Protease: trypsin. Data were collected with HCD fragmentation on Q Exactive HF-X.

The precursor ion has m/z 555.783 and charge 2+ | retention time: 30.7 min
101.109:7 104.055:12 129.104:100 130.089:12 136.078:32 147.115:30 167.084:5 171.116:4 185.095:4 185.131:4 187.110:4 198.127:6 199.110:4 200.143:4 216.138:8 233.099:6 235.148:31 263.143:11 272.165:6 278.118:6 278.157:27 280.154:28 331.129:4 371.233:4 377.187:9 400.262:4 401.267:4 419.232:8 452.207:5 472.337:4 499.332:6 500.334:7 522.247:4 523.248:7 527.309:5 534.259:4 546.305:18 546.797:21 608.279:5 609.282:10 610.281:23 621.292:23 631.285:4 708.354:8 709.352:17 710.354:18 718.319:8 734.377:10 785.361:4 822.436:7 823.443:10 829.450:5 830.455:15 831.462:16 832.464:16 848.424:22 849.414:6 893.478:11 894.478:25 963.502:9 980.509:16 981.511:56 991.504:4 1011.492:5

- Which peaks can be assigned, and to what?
  129.10 -> y1-H2O+; 136.08 -> Imm-Y; 235.15 -> a2+; 147.12 -> y1+; 621.29 -> y6+; 848.42 -> y8+; 130.09 -> y1-NH3+; 263.14 -> b2+; 734.38 -> y7+; 377.19 -> b3+; 419.23 -> y4+; 101.11 -> Imm-K; 1011.49 -> y9+; 534.26 -> y5+

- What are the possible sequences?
  1. VYNISDGNTK (confidence 99%)

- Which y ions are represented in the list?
  y1, y4, y5, y6, y7, y8 and y9.

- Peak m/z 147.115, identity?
  You are looking at y1+ at m/z 147.115, which corresponds to the last residue (K), charge 1+.

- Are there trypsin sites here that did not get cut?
  Zero missed sites.